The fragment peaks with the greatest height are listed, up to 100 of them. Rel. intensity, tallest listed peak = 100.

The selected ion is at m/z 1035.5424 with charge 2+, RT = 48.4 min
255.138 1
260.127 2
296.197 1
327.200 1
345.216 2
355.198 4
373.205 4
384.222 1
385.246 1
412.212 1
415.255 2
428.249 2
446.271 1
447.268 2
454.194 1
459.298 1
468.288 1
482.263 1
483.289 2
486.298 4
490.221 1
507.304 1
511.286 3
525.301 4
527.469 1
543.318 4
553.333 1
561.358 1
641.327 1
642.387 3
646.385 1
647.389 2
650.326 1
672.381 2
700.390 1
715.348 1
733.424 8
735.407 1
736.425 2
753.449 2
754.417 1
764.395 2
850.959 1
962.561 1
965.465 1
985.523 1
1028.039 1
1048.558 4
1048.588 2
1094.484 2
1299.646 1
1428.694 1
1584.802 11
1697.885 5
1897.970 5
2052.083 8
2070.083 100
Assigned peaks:
- 446.271: y4
- 646.385: y6 +SL
- 733.424: y7 +S
- 1048.558: y10 +SID
- 1299.646: y13 +GGH
- 650.326: y13++
- 1428.694: y14 +E
- 764.395: y15++ +V
- 1584.802: y16 +G
- 1697.885: y17 +I
- 1897.970: y19 +SL
- 260.127: b3 +TAS
- 373.205: b4 +L
- 486.298: b5 +I
- 543.318: b6 +G
- 642.387: b7 +V
- 641.327: y13-H2O++
- 355.198: b4-H2O
- 468.288: b5-H2O
- 525.301: b6-H2O
- 345.216: a4
- 2070.083: parent
- 385.246: int ASLI
Top hit: TASLIGVEGGHSIDSSLGTLR
How sure: 0.50
Also possible: TASLIGVEGGHSLDSSLGTLR - 0.50
Leucine and isoleucine cannot be told apart here.
Precursor neutral mass: 2069.070 Da

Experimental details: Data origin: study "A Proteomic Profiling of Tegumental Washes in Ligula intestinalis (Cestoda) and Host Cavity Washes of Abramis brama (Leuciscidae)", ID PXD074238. Conditions of this sample: extract: PBS wash with protease inhibitors. Digest: trypsin. Data were collected on timsTOF Pro.